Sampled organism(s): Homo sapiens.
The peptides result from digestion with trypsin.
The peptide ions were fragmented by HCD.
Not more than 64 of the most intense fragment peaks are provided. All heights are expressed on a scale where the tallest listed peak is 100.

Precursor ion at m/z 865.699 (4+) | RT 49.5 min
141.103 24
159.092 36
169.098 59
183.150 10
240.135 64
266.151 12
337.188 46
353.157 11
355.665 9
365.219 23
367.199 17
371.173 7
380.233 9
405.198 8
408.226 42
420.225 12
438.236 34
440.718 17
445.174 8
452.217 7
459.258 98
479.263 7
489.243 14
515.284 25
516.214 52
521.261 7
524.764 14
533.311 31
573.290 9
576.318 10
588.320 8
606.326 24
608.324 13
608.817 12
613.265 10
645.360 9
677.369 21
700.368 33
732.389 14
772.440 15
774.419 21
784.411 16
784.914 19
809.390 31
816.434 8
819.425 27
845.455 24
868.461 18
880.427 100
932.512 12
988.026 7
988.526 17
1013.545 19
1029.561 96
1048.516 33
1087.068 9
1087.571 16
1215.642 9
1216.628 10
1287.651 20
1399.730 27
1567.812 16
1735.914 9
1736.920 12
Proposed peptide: M[Oxidation]PEAAPPVAPAPAAPTPAAPAPAPSWPLSSSVPSQK
Confidence: secure, 98%
Formula: C157H243N39O47S | Bond coverage: 18 of 35 | Protein match: Cellular tumor antigen p53 (TP53, P04637) | Position in protein: 66-101 | Neutral mass: 3458.767 Da
Fragment matches: b9 (880.427) | y4 (459.258) | y10 (1029.561) | int AAP (240.135) | int AP (169.098) | b5 (516.214) | int AAPP (337.188) | int PAPAA (408.226) | imm W (159.092) | int PAAPT (438.236) | b11 (1048.516) | y13²⁺ (700.368) | int PPVAPA (533.311) | b8 (809.390) | y13 (1399.730) | y8 (819.425) | y10²⁺ (515.284) | int AP-CO (141.103) | int APPV (365.219) | b14 (1287.651) | y15²⁺ iso1 (784.914) | y17²⁺ (868.461) | y20²⁺ iso1 (988.526) | int APTP (367.199) | y15²⁺ (784.411) | y15 (1567.812) | y22²⁺ iso1 (1087.571) | y7 (732.389) | y11²⁺ (608.324) | int APP (266.151) | y9 (932.512) | y17 iso1 (1736.920) | b6 (613.265) | y17 (1735.914) | y22²⁺ (1087.068) | y6 (645.360) | y11 (1215.642) | b4 (445.174) | int PSW (371.173) | y20²⁺ (988.026) | b5-CH4SO (452.217)